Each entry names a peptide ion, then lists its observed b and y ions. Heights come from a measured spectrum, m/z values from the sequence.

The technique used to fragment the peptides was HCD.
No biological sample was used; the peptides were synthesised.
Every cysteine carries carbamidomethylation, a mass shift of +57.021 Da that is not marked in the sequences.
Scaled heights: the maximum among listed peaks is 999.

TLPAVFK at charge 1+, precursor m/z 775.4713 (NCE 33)
147.113:100 y1
215.139:90 b2
294.181:340 y2
312.192:50 b3
383.229:180 b4
393.250:170 y3
464.287:120 y4
482.297:100 b5
561.340:999 y5
674.424:20 y6

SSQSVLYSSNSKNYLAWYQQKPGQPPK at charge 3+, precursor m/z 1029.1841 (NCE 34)
147.113:40 y1
175.071:50 b2
244.166:280 y2
303.130:90 b3
341.218:999 y3
390.162:190 b4
469.277:10 y4
489.230:60 b5
526.298:20 y5
585.817:20 y10++
602.314:30 b6
623.351:569 y6
678.857:20 y11++
751.446:130 y7
773.363:10 b14++
852.410:10 b8
879.505:60 y8
973.518:20 y16++
1007.563:80 y9
1017.034:10 y17++
1117.571:10 y19++
1161.087:50 y20++
1170.627:130 y10
1242.619:60 y21++
1299.161:40 y22++
1356.706:80 y11
1382.655:10 b13
1392.211:10 y24++
1427.743:100 y12
1540.827:40 y13
1545.718:20 b14
1703.890:10 y14
1817.933:10 y15

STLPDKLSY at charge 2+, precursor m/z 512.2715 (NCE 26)
182.081:110 y1
189.087:160 b2
269.113:70 y2
302.171:30 b3
361.690:170 y6++
418.232:250 y7++
510.292:20 y4
625.319:30 y5
722.372:999 y6
755.430:50 b7
835.456:150 y7
842.462:70 b8

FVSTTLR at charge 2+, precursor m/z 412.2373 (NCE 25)
175.119:20 y1
247.144:130 b2
389.251:20 y3
490.298:50 y4
577.330:999 y5
676.399:90 y6

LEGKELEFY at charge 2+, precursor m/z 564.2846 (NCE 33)
182.081:999 y1
243.134:470 b2
300.155:30 b3
329.150:519 y2
400.213:20 b7++
428.250:170 b4
557.293:490 b5
670.377:160 b6
799.420:599 b7
828.414:40 y6
885.435:450 y7
946.488:210 b8
1014.478:200 y8

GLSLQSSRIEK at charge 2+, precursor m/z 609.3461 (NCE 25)
147.113:300 y1
171.113:110 b2
258.145:360 b3
276.155:110 y2
480.777:90 y8++
524.293:999 y9++
536.293:90 b10++
632.373:230 y5
719.405:839 y6
829.453:130 b8
847.463:480 y7
942.537:140 b9
960.547:70 y8
1047.579:150 y9
1071.579:430 b10

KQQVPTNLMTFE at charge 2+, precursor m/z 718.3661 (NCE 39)
148.060:557 y1
257.161:139 b2
295.129:999 y2
385.219:202 b3
396.177:51 y3
398.719:51 b7++
455.261:126 b8++
484.288:759 b4
581.341:38 b5
640.301:164 y5
682.388:139 b6
796.431:468 b7
909.515:215 b8
1040.556:63 b9

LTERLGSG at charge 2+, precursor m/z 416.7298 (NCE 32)
163.071:60 y2
215.139:60 b2
220.093:10 y3
333.177:10 y4
489.278:120 y5
500.283:50 b4
618.321:609 y6
670.388:40 b6
719.368:999 y7